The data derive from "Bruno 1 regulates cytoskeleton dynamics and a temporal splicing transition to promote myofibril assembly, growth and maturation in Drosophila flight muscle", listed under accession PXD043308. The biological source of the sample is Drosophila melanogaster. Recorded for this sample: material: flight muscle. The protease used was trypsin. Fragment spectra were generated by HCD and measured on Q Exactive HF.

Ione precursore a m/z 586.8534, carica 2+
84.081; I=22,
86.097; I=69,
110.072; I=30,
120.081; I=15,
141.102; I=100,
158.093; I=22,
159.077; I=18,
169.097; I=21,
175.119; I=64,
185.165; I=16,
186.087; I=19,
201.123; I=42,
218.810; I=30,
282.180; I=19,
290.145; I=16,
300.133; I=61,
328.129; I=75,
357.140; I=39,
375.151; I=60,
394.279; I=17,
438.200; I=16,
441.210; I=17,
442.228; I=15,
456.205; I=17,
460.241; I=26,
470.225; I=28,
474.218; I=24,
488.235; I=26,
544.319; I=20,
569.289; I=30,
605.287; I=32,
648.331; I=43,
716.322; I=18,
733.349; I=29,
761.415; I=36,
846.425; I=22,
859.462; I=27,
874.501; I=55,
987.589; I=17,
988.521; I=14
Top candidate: K[Carbamidomethyl]LLIAVTSDR, likely, 80%; else [Carbamidomethyl]-KLLIAVTSDR, unlikely, 10%
Assigned peaks (best match): y1 (175.12); y2 (290.15); y6 (648.33); y7 (761.42); y8 (874.50); y9 (987.59); y1-NH3 (158.09); b2-NH3 (282.18); b3-H2O (394.28); imm(L/I) (86.10)